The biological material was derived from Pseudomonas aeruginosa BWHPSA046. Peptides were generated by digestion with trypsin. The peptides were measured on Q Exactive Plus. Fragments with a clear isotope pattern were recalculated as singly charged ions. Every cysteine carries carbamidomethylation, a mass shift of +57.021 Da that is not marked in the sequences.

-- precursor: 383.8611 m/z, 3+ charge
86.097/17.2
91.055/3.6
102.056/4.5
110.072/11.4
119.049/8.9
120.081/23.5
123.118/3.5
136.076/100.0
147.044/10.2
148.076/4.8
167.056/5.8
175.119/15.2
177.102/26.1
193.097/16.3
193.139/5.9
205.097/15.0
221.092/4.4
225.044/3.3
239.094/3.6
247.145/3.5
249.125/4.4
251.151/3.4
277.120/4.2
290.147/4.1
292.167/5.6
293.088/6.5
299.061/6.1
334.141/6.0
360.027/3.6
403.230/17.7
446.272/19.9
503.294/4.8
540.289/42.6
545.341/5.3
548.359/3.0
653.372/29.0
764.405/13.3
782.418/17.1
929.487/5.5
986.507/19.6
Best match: YGFELHLDR
Est. probability: 0.99
Also possible: nothing close
Mods: none; Calculated mass: 1148.5615 Da; Mass error: +0.0 ppm; Bonds covered: 8 of 8; Protein match: Sigma factor AlgU regulatory protein MucB (mucB, P38108); Organism: Pseudomonas aeruginosa; Observed mass: 1148.561 Da; Order not fixed by the main ion series: none
Annotated peaks:
86.097 imm L/I
102.056 imm E
110.072 imm H
120.081 imm F
136.076 imm Y
175.119 y_1
177.102 int GF-CO
193.097 a_2
205.097 int GF
221.092 b_2
249.125 int FE-CO
251.151 int LH
277.120 int FE
290.147 y_2
334.141 int GFE
403.230 y_3
540.289 y_4
653.372 y_5
764.405 y_6-H2O
782.418 y_6
929.487 y_7
986.507 y_8